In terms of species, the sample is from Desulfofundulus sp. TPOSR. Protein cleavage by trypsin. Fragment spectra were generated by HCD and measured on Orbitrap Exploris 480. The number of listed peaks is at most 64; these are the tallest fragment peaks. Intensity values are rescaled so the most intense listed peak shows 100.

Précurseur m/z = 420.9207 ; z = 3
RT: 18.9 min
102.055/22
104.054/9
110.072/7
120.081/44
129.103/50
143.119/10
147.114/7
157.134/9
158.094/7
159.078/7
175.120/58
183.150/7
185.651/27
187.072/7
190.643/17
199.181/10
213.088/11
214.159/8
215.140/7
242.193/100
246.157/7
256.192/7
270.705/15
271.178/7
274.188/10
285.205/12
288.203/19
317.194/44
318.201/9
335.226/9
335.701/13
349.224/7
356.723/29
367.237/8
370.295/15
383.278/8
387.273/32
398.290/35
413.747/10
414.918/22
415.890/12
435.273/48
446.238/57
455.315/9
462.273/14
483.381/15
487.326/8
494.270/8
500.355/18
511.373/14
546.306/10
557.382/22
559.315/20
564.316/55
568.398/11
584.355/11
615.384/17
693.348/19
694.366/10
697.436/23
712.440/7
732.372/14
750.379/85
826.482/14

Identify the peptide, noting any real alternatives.
#1 RKIIGEEFIR, very high, 99%

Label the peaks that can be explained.
750.379,y6
175.120,y1
564.316,y4
435.273,y3
120.081,imm. F
398.290,b3
697.436,b6
414.918,precursor-H2O^3+
102.055,imm. E
693.348,y5
288.203,y2
190.643,b3-H2O^2+
370.295,a3
483.381,a4
732.372,y6-H2O
826.482,b7
511.373,b4
285.205,b2
568.398,b5
413.747,b7^2+
546.306,y4-H2O
187.072,internal GE
159.078,internal GE-CO
349.224,b6^2+
271.178,y2-NH3
158.094,y1-NH3
256.192,b4^2+

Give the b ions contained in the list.
b2, b3, b4, b5, b6 and b7.

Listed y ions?
y1, y2, y3, y4, y5 and y6.

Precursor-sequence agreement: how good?
Using the theoretical m/z of 420.9189, one obtains an error of +4.2 ppm.

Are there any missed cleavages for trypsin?
Missed sites: 2, after R1 and K2.